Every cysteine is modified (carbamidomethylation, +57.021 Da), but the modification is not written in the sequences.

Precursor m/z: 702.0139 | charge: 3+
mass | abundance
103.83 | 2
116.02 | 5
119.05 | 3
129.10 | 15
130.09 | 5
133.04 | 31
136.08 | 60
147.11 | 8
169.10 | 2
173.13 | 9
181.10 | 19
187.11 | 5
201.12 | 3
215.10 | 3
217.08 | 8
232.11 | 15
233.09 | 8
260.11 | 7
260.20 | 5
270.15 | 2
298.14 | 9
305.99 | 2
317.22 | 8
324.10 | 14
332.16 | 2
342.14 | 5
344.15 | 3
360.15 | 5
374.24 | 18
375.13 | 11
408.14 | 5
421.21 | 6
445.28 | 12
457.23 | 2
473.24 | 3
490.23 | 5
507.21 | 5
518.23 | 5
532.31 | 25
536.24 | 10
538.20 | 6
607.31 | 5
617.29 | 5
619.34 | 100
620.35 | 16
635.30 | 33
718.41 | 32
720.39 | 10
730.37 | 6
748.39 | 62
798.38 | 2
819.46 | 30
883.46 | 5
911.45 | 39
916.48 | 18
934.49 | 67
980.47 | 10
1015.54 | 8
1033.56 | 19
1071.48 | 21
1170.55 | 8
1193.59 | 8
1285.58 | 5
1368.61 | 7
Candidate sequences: {"KYEDVIYCVDTVSSAGGIK": 0.99}
Modified residues: only the fixed ones
Intensity explained: 86%
Cleavages seen: 15 of 18
Protein: Serine-pyruvate aminotransferase (CD630_09940, Q18AJ4)
Peak labels:
147.11,y1
260.20,y2
317.22,y3
374.24,y4
532.31,y6
619.34,y7
718.41,y8
819.46,y9
934.49,y10
1033.56,y11
1193.59,y12
421.21,b3
536.24,b4
635.30,b5
748.39,b6
911.45,b7
1071.48,b8
1170.55,b9
1285.58,b10
129.10,y1-H2O
130.09,y1-NH3
916.48,y10-H2O
1015.54,y11-H2O
518.23,b4-H2O
260.11,b4-NH3²⁺
617.29,b5-H2O
730.37,b6-H2O
1368.61,b11-H2O
607.31,a5
720.39,a6
883.46,a7
169.10,VS-H2O internal
173.13,TV-CO internal
187.11,VS internal
201.12,TV internal
215.10,DV internal
217.08,DT internal
324.10,YC internal
344.15,EDV internal
375.13,CVD internal
408.14,YED internal
457.23,EDVI internal
507.21,YEDV internal
538.20,YCVD internal
133.04,immonium C(cam)
136.08,immonium Y

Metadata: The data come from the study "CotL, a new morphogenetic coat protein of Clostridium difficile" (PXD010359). In terms of species, the sample is from Clostridioides difficile 630. Sample conditions: strain: 630; material: spores; extract: total spore proteins, urea 8 M. The proteins had been digested by trypsin. Tandem mass spectra were obtained on Q Exactive HF by means of HCD fragmentation.